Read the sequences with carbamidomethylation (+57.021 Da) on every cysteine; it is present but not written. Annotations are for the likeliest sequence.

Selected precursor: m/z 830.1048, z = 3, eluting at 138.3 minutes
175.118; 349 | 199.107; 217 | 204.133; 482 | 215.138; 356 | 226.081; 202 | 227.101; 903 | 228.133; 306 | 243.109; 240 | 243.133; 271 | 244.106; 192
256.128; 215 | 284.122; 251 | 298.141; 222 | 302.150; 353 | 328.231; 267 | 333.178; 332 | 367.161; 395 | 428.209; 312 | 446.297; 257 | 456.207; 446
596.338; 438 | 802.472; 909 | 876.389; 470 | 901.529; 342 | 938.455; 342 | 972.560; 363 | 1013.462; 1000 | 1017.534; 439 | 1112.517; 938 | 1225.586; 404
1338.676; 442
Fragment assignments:
204.133: y2
333.178: y3
876.389: y8
1013.462: y9
1112.517: y10
1225.586: y11
1338.676: y12
298.141: b3
456.207: b5
938.455: b11
428.209: a5
199.107: int(TP)
227.101: int(PE)
228.133: int(GGL)
256.128: int(GTP)
284.122: int(PEG)
Best hit: APEGTPASGGLLVIIVHEAEDVEGK (0.90)
Modified residues: none | Molecular formula: C109H178N28O38 | Monoisotopic mass: 2487.2857 Da | Precursor error: +2.8 ppm | Matched intensity: 58% | Backbone bonds with an ion: 10 of 24 | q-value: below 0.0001 | Precursor neutral mass: 2487.293 Da

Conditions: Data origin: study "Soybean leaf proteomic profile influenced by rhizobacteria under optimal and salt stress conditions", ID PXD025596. The sample was sourced from Glycine max. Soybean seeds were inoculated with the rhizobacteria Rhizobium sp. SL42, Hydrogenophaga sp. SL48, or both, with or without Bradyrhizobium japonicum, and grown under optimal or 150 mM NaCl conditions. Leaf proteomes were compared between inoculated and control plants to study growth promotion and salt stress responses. The sample: material: leaf; setting: growth chamber, vermiculite; time: 28 days after planting. Proteolysis was carried out with trypsin. Which instrument? Q Exactive HF.